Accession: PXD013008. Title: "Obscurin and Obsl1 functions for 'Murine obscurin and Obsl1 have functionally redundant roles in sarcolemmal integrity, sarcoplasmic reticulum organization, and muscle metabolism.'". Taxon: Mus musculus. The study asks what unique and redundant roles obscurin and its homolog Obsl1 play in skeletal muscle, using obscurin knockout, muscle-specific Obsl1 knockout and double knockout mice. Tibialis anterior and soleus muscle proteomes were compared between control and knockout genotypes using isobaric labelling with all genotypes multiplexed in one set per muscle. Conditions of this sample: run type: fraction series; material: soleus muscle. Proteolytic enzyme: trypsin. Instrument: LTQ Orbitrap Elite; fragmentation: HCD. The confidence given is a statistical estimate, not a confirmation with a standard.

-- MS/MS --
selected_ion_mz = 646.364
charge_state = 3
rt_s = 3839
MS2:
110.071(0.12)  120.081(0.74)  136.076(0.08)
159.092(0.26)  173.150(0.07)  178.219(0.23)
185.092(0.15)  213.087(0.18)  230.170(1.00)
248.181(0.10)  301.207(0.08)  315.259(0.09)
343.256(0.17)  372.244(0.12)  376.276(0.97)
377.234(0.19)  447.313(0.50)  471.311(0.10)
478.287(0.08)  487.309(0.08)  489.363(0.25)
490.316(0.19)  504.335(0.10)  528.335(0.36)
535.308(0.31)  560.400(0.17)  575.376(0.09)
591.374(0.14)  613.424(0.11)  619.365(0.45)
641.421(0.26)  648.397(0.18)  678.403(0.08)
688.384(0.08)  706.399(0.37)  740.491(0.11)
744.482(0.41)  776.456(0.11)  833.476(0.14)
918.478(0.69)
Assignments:
- 376.276: y1+
- 447.313: y2+
- 560.400: y3+
- 744.482: y5+
- 377.234: b1+
- 619.365: b3+
- 706.399: b4+
- 918.478: b6+
- 688.384: b4-H2O+
- 591.374: a3+
- 678.403: a4+
- 185.092: SP internal
- 213.087: PD internal
- 120.081: immonium F
- 230.170: whole tag
Candidates, best first:
1. [+229.1629]-FLESPDFQPSIAK[+229.1629]	secure, 99%
Chemical formula: C85[13C]8H143N17[15N]2O25 | Intensity explained: 62% | Bond coverage: 8 of 12 | Observed mass: 1936.070 Da | Residues the ladder does not order: L2-E3, P5-D6, F7-Q8, P9-S10